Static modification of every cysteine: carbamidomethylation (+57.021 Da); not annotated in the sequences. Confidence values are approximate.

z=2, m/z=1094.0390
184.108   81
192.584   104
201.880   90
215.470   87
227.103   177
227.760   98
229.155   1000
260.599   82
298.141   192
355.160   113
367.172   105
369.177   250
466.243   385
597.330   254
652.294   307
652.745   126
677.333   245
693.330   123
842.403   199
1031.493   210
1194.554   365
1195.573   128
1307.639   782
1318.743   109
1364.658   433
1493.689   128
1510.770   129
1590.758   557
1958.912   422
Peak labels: y2 = 229.16; y6 = 597.33; b4 = 367.17; b5 = 466.24; b7 = 677.33; b10 = 1031.49; b11 = 1194.55; b12 = 1307.64; b13 = 1364.66; b15 = 1590.76; b19 = 1958.91; int PE = 227.10; int PEA = 298.14; int PEQ = 355.16; int PEAA = 369.18
Best match: THGAVPNPEQYIGPEPEAAPL
Assignment confidence: highly likely
Mods: none; Bond coverage: 9 of 20; Precursor neutral mass: 2186.063 Da; Cleavage: one end was not made by the enzyme; Residues the ladder does not order: T1-A4, P6-N7, P8-Q10, P14-E15, P16-A19, P20-L21

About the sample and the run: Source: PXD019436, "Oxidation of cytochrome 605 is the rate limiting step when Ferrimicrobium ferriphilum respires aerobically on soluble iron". Sample from Ferrimicrobium acidiphilum DSM 19497. Sample conditions: strain: DSM 19497; material: cells. enzyme=trypsin. These are HCD spectra acquired on Orbitrap Fusion.